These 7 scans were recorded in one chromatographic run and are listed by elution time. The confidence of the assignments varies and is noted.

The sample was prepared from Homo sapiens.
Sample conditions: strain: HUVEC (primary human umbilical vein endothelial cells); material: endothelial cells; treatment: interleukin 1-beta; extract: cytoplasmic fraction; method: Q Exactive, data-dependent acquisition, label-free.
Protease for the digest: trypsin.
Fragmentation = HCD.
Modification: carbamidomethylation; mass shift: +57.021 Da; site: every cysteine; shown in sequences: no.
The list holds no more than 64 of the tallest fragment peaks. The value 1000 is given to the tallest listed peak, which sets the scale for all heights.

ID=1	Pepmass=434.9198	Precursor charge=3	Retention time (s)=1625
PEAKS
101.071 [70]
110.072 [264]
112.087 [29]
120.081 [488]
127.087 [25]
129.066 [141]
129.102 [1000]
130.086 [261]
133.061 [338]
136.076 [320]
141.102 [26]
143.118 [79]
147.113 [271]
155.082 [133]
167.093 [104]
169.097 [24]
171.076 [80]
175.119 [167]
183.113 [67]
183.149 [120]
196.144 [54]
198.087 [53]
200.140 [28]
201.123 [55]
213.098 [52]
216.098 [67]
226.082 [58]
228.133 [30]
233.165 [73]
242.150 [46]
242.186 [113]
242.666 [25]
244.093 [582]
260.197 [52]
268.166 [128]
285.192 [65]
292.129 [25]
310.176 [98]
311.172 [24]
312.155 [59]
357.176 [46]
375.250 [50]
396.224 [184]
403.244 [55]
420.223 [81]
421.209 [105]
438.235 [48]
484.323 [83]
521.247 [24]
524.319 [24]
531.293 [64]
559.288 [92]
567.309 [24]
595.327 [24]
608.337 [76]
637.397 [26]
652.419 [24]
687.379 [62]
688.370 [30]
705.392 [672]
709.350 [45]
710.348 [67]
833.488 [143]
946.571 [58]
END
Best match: LNQ(+0.98)LKPGLQYK (55%); else LN(+0.98)QLKPGLQYK (45%)
Marked peaks (best match):
y1-H2O 129.102
y6 705.392
imm(Y) 136.076
y1 147.113
y1-NH3 130.086
int PGLQ 396.224
y7 833.488
int PGL 268.166
y3-NH3 421.209
y2 310.176
int PGLQY 559.288
y3-H2O 420.223
y5 608.337
imm(Q) 101.071
y8 946.571
y3 438.235
b3 357.176
y6-NH3 688.370
b2 228.133
a2 200.140
y10²⁺ 595.327

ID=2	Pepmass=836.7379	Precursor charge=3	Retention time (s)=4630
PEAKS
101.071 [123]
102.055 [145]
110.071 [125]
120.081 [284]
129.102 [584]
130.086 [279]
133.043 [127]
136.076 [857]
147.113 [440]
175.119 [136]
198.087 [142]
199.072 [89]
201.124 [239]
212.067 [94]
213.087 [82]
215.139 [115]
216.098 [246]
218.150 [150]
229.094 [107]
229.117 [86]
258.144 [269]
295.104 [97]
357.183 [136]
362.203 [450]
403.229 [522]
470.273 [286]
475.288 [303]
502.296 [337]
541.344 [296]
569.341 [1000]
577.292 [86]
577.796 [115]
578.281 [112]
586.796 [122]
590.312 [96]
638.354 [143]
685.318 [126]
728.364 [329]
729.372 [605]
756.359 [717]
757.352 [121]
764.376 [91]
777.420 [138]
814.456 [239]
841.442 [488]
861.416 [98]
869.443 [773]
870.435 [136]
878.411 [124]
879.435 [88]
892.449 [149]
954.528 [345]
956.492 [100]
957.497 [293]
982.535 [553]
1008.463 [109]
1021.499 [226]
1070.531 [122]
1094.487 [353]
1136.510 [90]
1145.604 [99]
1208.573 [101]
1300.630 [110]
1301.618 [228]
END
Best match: RAELVCLNNTEISENSSDLSQK with an M+1 precursor (80%); else RAELVCLN(+0.98)NTEISENSSDLSQK (5%); else RAELVCLNN(+0.98)TEISENSSDLSQK (5%)
Marked peaks (best match):
b5 569.341
b6 729.372
y1-H2O 129.102
y3 362.203
y1 147.113
y10 1094.487
y4 475.288
a5 541.344
b8+i 957.497
b4 470.273
y1-NH3 130.086
y2-NH3 258.144
imm(E) 102.055
b3 357.183
imm(C(cam)) 133.043
y8 878.411
imm(Q) 101.071
b9 1070.531
b10-NH3²⁺ 577.796
b11 1300.630
b18-NH3²⁺ 1008.463
b8 956.492
y5 590.312
y7 764.376
b10-H2O²⁺ 577.292

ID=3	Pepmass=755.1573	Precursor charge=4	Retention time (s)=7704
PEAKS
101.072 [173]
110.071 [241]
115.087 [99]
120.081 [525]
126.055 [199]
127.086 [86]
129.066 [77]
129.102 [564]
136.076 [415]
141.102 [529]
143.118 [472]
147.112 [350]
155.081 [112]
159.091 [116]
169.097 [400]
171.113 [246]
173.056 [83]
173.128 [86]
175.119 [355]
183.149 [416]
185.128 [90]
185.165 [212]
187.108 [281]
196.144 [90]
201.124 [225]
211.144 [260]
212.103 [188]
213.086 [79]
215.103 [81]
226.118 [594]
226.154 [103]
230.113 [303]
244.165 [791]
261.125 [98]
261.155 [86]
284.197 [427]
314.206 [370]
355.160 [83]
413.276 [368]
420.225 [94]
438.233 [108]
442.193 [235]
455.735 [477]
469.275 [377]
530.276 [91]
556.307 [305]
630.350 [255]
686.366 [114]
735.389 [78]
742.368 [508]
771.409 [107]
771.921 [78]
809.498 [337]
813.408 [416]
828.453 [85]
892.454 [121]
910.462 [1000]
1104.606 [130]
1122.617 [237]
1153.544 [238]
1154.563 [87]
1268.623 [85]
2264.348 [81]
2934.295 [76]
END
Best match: GLLAQGLRPESPPPAGPLLN(+0.98)GAPAGESPQPK (90%)
Marked peaks:
y9 910.462
y2 244.165
int PQ 226.118
y1-H2O 129.102
int PA-CO 141.102
y7 742.368
y9²⁺ 455.735
a2 143.118
b3 284.197
y8 813.408
int PL-CO 183.149
int PA 169.097
y4 469.275
y1 147.112
b8 809.498
y5 556.307
int PL 211.144
b2 171.113
y12 1153.544
b11 1122.617
int ESPQ 442.193
imm(Q) 101.072
b11-H2O 1104.606
y9-H2O 892.454
int GP 155.081
y2-H2O 226.154
int PPPAG 420.225
int LA 185.128
int GP-CO 127.086
int PAGE 355.160
int N(+0.98)G 173.056
int AG 129.066

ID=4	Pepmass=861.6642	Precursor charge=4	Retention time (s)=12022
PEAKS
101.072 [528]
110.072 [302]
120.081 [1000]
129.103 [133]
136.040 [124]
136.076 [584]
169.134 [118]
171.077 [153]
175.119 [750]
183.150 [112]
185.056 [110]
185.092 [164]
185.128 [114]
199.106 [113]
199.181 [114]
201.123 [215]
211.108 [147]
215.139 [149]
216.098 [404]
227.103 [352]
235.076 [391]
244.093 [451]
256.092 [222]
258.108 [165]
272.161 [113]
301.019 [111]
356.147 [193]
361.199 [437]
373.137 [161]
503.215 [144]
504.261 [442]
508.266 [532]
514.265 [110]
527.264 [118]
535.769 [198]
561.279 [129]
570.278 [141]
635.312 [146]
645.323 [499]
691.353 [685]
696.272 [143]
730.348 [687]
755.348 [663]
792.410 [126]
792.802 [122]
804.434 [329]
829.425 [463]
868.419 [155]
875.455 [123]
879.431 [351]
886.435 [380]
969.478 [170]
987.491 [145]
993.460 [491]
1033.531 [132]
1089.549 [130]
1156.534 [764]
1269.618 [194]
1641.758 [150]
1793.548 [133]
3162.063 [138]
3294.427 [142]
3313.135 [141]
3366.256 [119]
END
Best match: SM(+15.99)LRPEVGTTSQDSALLDQELYNSFHFWR (99%)
Marked peaks:
imm(F) 120.081
y8 1156.534
y1 175.119
b6 730.348
y11-NH3²⁺ 755.348
imm(Y) 136.076
y3 508.266
imm(Q) 101.072
y4 645.323
y7 993.460
b7 829.425
int QD 244.093
b4 504.261
y2 361.199
int SQ 216.098
b2 235.076
b8 886.435
int PE 227.103
y6 879.431
imm(H) 110.072
b10-H2O²⁺ 535.769
y9 1269.618
b9-H2O 969.478
int QE 258.108
int DQE 373.137
b2-CH4SO 171.077
y12 1641.758
y9²⁺ 635.312
b9 987.491
int AL 185.128
int SAL 272.161
int PE-CO 199.106

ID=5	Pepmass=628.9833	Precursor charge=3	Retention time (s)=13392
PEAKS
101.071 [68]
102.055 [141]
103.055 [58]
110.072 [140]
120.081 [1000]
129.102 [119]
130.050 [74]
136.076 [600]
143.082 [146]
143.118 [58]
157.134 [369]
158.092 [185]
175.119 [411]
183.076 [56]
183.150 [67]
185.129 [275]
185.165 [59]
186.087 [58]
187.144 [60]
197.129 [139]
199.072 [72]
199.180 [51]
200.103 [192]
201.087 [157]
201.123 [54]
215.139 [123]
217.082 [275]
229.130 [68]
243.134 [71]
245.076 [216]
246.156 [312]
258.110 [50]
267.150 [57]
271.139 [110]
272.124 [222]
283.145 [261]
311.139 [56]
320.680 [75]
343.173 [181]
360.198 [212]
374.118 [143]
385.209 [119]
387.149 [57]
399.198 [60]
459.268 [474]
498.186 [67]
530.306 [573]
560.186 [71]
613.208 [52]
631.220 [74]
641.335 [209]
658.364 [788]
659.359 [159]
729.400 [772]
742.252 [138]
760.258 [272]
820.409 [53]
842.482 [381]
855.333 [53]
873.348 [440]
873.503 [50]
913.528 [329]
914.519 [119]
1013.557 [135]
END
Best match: N(+0.98)EEDAAELVALAQAVNAR (99%)
Marked peaks:
y6 658.364
y7 729.400
y5 530.306
y4 459.268
b8 873.348
y1 175.119
y8 842.482
int AL-CO 157.134
y9 913.528
y2 246.156
int AL 185.129
a2 217.082
b7 760.258
int AAE 272.124
b2 245.076
y3 360.198
y6-NH3 641.335
int AQ 200.103
y1-NH3 158.092
y3-NH3 343.173
int AE 201.087
int AA 143.082
b3 374.118
imm(E) 102.055
b7-H2O 742.252
int EL-CO 215.139
int AAEL 385.209
int AQA 271.139
b6 631.220
int EL 243.134
b5 560.186
imm(Q) 101.071
y2-NH3 229.130
int NA 186.087
int EDAA 387.149
int AE-H2O 183.076
b8-H2O 855.333
b6-H2O 613.208
int DAA 258.110

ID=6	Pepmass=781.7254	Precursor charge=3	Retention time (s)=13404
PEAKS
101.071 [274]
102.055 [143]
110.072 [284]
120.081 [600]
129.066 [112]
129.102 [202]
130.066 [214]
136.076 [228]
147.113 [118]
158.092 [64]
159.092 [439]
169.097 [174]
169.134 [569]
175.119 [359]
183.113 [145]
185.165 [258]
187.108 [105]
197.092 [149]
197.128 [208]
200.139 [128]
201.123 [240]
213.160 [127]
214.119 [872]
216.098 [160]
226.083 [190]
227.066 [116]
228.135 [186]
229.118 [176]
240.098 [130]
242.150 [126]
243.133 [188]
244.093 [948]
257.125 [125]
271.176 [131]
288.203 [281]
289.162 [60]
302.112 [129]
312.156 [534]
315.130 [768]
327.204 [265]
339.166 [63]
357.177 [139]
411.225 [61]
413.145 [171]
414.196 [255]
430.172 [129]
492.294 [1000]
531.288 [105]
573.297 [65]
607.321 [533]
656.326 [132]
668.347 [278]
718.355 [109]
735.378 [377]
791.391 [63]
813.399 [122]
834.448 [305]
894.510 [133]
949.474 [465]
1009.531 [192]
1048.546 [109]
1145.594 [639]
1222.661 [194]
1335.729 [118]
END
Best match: NEAVLEWDQLPVDVQN(+0.98)GFIR (99%)
Marked peaks:
y4 492.294
b2 244.093
b3 315.130
y10 1145.594
imm(F) 120.081
int PV-CO 169.134
int PVD 312.156
y5 607.321
y8 949.474
imm(W) 159.092
y6 735.378
y1 175.119
y7 834.448
y2 288.203
imm(Q) 101.071
int VL-CO 185.165
b4 414.196
int PV 197.128
b2-H2O 226.083
int LE 243.133
int VQ 228.135
a2 216.098
imm(E) 102.055
int DQL 357.177
b6 656.326
y2-NH3 271.176
int WD 302.112
int WDQ 430.172
int VQ-CO 200.139
int VL 213.160
int QL 242.150
b2-NH3 227.066
y6-NH3 718.355
y9 1048.546
y10²⁺ 573.297
y1-NH3 158.092
int PVDV 411.225

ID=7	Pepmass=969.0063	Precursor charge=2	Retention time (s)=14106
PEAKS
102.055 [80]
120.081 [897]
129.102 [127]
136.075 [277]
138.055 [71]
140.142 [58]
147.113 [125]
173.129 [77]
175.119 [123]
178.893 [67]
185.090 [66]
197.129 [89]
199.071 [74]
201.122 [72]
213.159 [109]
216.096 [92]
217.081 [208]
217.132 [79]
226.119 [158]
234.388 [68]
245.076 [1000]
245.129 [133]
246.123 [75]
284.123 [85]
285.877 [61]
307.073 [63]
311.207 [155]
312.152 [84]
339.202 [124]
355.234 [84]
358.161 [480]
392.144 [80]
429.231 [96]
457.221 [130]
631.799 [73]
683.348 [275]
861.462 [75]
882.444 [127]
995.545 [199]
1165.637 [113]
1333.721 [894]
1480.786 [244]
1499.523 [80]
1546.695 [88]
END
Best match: N(+0.98)EIVFPAGILQAPFYTR (90%)
Marked peaks:
b2 245.076
imm(F) 120.081
y12 1333.721
b3 358.161
imm(Y) 136.075
y5 683.348
y13 1480.786
a2 217.081
int PAG 226.119
int FP 245.129
b4 457.221
y7 882.444
int PAGI 339.202
y1 175.119
y10 1165.637
int IV 213.159
a4 429.231
int ILQ 355.234
imm(E) 102.055
int FP-CO 217.132